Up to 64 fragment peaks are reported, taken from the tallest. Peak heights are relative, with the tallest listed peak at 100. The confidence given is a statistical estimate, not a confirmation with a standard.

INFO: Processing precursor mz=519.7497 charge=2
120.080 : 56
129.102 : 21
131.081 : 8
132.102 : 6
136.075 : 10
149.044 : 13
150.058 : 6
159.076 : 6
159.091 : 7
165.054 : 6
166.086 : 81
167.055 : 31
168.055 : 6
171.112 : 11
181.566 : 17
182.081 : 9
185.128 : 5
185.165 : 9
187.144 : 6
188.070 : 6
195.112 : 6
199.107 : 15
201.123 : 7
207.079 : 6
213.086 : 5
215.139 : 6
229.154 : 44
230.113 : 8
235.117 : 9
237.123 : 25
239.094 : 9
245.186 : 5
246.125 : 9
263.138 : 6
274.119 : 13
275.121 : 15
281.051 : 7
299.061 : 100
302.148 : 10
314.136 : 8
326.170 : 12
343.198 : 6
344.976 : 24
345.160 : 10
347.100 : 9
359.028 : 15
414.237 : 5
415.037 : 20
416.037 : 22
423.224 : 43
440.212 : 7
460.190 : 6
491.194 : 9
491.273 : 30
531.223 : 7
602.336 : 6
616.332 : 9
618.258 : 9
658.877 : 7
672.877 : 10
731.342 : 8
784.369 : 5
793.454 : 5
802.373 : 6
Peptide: TLQDC[+57.0215]LAAF (very likely)
Calculated monoisotopic mass: 1037.4852 Da | Matched intensity: 26% | Bond coverage: 6 of 8 | Residues whose order the peaks leave open: T1-L2, D4-C5
Fragment assignments: 120.080 F immonium; 166.086 y1; 187.144 a2; 215.139 b2; 237.123 y2; 326.170 b3-NH3; 343.198 b3; 345.160 int(C[+57.0215]LA); 440.212 b4-H2O; 618.258 b5; 731.342 b6; 784.369 b7-H2O; 802.373 b7

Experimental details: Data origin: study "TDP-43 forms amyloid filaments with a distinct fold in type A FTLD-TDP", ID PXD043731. Sample organism: Homo sapiens. Proteins were proteolysed with chymotrypsin. Instrument used: Orbitrap Eclipse. Fragmentation used: HCD.